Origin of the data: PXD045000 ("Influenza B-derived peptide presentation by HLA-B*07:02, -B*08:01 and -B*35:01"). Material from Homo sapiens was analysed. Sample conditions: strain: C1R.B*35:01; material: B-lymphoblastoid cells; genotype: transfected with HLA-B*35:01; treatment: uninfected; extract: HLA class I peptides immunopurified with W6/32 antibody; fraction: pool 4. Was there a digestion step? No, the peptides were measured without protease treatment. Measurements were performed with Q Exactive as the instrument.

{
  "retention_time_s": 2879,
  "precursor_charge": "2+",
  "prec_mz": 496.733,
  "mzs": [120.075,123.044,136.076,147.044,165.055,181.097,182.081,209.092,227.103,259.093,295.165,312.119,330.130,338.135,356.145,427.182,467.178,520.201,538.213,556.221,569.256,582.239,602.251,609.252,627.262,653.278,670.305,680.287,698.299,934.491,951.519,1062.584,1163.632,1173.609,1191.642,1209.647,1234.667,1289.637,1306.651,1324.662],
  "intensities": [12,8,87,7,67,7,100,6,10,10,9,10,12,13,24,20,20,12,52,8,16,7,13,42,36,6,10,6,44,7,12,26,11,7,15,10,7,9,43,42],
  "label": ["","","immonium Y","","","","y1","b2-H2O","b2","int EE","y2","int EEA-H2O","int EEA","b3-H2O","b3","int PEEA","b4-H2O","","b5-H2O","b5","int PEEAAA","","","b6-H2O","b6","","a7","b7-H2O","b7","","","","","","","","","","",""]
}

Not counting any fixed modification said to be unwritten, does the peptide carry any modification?
No.

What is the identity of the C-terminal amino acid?
Y = tyrosine.

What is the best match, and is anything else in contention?
1. EPEEAAALY: 99%

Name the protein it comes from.
Acylamino-acid-releasing enzyme (APEH, P13798), residues 9 to 17.

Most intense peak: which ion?
At m/z 182.081 the ion is y1, which denotes the last residue (Y), charge 1+.

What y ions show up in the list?
y1 and y2.

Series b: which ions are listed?
b2, b3, b5, b6 and b7.